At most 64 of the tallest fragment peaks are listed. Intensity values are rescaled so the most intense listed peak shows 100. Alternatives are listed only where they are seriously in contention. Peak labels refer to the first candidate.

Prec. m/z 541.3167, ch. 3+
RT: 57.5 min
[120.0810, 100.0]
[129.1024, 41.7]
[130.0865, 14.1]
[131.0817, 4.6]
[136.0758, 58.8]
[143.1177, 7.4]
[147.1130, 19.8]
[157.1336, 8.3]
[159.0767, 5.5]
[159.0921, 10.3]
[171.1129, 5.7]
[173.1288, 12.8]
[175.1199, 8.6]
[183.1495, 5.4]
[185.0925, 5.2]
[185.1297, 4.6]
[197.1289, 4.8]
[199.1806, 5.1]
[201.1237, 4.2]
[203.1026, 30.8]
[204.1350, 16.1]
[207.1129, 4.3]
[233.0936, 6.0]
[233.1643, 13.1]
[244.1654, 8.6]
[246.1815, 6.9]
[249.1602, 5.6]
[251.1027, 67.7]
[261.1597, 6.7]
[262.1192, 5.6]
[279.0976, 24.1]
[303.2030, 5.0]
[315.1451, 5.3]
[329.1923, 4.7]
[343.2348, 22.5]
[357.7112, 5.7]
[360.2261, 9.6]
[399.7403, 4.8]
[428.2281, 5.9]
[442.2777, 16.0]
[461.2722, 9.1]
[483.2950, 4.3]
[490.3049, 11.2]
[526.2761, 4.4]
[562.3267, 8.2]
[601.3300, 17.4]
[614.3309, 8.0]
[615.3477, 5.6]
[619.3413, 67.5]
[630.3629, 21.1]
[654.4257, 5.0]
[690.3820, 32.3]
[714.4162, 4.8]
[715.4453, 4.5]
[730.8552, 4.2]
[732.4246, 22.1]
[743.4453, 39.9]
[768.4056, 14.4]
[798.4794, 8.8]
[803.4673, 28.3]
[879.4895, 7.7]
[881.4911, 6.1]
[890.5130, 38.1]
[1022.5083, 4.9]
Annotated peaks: Imm-F at 120.0810; y1-H2O at 129.1024; y1-NH3 at 130.0865; int. GT-CO at 131.0817; int. IG-CO at 143.1177; y1 at 147.1130; int. GT at 159.0767; int. IG at 171.1129; int. TT-H2O at 185.0925; int. TT at 203.1026; y2 at 204.1350; int. FL-CO at 233.1643; int. FL at 261.1597; y3 at 303.2030; y8-H2O²⁺ at 357.7112; y4 at 360.2261; y5 at 461.2722; b5 at 483.2950; y6 at 562.3267; y7-H2O at 601.3300; int. PIGSFL at 615.3477; y7 at 619.3413; b6 at 630.3629; y14-NH3²⁺ at 690.3820; y8-H2O at 714.4162; y8 at 732.4246; b7 at 743.4453; y9 at 879.4895; b8 at 890.5130
First choice: KPIGSFLFLGTTGVGK - almost certain
Chemical formula: C77H124N18O20
Monoisotopic mass: 1620.9239 Da
Error: +2.7 ppm
Neutral mass: 1620.928 Da
Order not shown by the fragments: K1-S5

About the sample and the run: Material from Maribacter sp. MAR_2009_72 was analysed. Sample details: strain: MAR_2009_72 (DSM 29384); material: cells; medium: HaHa_100V with 0.3 g/L casamino acids; treatment: galactose; dose: 2 g/L; time: harvest at OD600 0.25. Digest: trypsin. Acquired on Q Exactive HF with HCD.